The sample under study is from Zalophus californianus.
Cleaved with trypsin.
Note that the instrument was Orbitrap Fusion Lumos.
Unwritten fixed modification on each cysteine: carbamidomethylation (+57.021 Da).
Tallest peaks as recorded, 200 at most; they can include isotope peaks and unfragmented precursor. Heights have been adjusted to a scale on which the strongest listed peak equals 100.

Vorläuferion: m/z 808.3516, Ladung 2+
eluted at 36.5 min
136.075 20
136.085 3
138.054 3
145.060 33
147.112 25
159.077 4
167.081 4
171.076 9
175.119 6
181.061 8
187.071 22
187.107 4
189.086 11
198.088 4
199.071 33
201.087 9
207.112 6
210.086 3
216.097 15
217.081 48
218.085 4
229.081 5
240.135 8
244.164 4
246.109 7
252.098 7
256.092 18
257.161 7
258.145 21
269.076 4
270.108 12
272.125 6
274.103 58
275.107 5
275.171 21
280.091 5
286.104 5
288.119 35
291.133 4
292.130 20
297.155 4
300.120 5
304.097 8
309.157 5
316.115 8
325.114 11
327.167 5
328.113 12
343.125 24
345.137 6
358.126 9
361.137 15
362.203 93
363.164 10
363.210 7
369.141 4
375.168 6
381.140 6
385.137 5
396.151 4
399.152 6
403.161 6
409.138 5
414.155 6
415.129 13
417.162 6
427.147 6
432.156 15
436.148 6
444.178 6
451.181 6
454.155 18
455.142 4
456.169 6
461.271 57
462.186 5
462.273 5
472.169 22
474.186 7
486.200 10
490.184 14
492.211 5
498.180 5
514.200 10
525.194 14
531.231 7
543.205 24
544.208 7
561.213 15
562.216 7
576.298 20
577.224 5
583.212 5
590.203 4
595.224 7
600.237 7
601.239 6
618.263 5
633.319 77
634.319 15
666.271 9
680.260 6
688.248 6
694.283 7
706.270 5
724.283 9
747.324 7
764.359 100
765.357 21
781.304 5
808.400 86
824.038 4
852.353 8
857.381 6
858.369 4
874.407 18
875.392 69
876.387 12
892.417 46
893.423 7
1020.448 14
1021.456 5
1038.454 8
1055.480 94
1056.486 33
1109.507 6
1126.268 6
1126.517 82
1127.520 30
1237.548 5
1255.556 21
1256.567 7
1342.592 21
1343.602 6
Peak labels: y1 +K (147.112), y2 +Q (275.171), y3 +S (362.203), y4 +V (461.271), y5 +D (576.298), y6 +G (633.319), y7 +M (764.359), y8 +Q (892.417), y9 +Y (1055.480), y10 +A (1126.517), y11 +E (1255.556), y12 +S (1342.592), b2 +SG (145.060), b3 +E (274.103), b4 +S (361.137), b6 +EA (561.213), b7 +Y (724.283), y2-H2O (257.161), y2-NH3 (258.145), y8-H2O (874.407), y8-NH3 (875.392), y9-NH3 (1038.454), y11-H2O (1237.548), b3-H2O (256.092), b4-H2O (343.125), b5-H2O (472.169), b6-H2O (543.205), b7-H2O (706.270), a3 (246.109), internal-GE-CO (159.077), internal-GE (187.071), internal-VS (187.107), internal-ES-CO (189.086), internal-SQ-H2O (198.088), internal-ES-H2O (199.071), internal-EA (201.087), internal-SQ (216.097), internal-ES (217.081), internal-SEA-H2O (270.108), internal-GDV (272.125), internal-SEA (288.119), internal-YQ (292.130), internal-MGD (304.097), internal-AYQ (363.164), internal-MGDV (403.161), internal-ESEA (417.162), internal-QMGD (432.156), internal-SEAY (451.181), internal-EAYQ (492.211), immonium Y (136.075), internal-ES M+1 (218.085), b3 M+1 (275.107), y3 M+1 (363.210), y4 M+1 (462.273), b6-H2O M+1 (544.208), b6 M+1 (562.216), y6 M+1 (634.319), y7 M+1 (765.357), y8 M+1 (893.423), y9 M+1 (1056.486), y10 M+1 (1127.520), y11 M+1 (1256.567), y12 M+1 (1343.602)
Assignment: SGESEAYQMGDVSQK
Reliability: firm
PTMs: none | Chemical formula: C65H102N18O28S | Calculated monoisotopic mass: 1614.6832 Da | Mass error: +3.4 ppm | Intensity explained: 73% | Bonds covered: 13 of 14 | Source protein: Single-stranded DNA-binding protein (SSBP1, A0A6J2BKT7) | Location: 67-81 | Protein's organism: Zalophus californianus | Measured neutral mass: 1614.689 Da | Order not fixed by the main ion series: S1-G2